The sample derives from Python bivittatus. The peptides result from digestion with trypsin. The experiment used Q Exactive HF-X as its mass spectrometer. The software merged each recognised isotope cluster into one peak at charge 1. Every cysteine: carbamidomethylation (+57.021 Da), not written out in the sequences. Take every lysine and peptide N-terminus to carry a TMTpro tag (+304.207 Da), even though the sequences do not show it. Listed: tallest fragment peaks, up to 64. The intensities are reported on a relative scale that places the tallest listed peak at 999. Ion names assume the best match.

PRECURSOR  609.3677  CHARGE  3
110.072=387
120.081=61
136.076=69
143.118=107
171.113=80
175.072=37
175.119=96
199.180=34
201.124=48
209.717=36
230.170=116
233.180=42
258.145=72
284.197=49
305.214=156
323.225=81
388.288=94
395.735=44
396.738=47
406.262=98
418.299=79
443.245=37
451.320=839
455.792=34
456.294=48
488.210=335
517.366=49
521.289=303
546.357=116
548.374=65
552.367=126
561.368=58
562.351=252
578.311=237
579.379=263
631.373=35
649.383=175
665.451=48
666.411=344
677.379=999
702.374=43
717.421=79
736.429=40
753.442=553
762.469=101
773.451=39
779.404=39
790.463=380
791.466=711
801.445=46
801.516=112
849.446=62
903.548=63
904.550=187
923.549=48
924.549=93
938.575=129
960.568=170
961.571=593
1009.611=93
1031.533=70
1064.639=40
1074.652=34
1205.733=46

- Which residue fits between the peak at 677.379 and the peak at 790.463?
  The observed gap, 113.084, agrees with the residue mass of leucine or isoleucine (L/I), 113.084.

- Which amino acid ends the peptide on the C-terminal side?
  Lysine, symbol K.

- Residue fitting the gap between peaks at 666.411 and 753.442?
  The interval measures 87.031 and matches serine (S), residue mass 87.032.

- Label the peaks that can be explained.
  451.320: y1 +K
579.379: y2 +Q
666.411: y3 +S
753.442: y4 +S
923.549: y6 +GI
406.262: b1 +T
521.289: b2 +N(deam)
578.311: b3 +G
677.379: b4 +V
790.463: b5 +L
903.548: b6 +L
960.568: b7 +G
561.368: y2-H2O
562.351: y2-NH3
649.383: y3-NH3
762.469: a5
143.118: int(LG-CO)
171.113: int(LG)
175.072: int(SS)
201.124: int(IS)
258.145: int(GIS)
284.197: int(LLG)
305.214: intact tag

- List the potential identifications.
  1. TN(deam)GVLLGISSQK (confidence 99%)

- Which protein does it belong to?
  Laminin subunit alpha-2 (LAMA2, A0A9F5ICV6), residues 2459 to 2470.

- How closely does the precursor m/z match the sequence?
  Error in ppm: +0.4 (calculated m/z 609.3675).